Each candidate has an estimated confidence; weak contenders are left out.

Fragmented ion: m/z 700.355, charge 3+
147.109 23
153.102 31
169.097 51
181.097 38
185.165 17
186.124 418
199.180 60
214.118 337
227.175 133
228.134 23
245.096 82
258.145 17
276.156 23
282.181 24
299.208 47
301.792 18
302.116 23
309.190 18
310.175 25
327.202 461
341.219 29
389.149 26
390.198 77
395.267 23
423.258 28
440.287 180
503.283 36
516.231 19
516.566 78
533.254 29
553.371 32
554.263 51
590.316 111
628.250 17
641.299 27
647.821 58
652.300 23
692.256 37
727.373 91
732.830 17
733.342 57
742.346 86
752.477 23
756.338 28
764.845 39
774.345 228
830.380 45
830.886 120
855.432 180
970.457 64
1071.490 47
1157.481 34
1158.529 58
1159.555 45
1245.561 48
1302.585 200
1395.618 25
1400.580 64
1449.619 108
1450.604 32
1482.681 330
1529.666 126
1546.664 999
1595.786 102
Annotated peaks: a2 = 186.124 | int(LL-CO) = 199.180 | b2 = 214.118 | int(LL) = 227.175 | int(IN) = 228.134 | int(PM(ox)) = 245.096 | y2-H2O = 258.145 | y2 = 276.156 | a3 = 299.208 | int(PM(ox)G) = 302.116 | b3-H2O = 309.190 | b3-NH3 = 310.175 | b3 = 327.202 | int(PM(ox)GS) = 389.149 | y3 = 390.198 | b4-NH3 = 423.258 | b4 = 440.287 | y4 = 503.283 | b5 = 553.371 | y5 = 590.316 | y6 = 727.373 | y15-H2O 2+ = 764.845 | y16 2+ = 830.380 | y8 = 855.432 | y9 = 970.457 | y10 = 1071.490 | y11 = 1158.529 | y12 = 1245.561 | y13 = 1302.585 | y14 = 1449.619 | y15-CH4SO = 1482.681 | y15-NH3 = 1529.666 | y15 = 1546.664
Proposed sequence: NVLLLPM(ox)GSSTDGAHSINEK
Estimated confidence: 99%
Modifications: oxidation on M7
Formula: C88H147N25O32S
Calculated monoisotopic mass: 2098.0365 Da
Bond coverage: 16 of 19
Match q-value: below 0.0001
Protein's organism: Sordaria macrospora

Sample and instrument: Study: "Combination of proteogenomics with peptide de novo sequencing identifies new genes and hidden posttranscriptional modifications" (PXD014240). Organism: Sordaria macrospora. Peptides were generated by digestion with trypsin.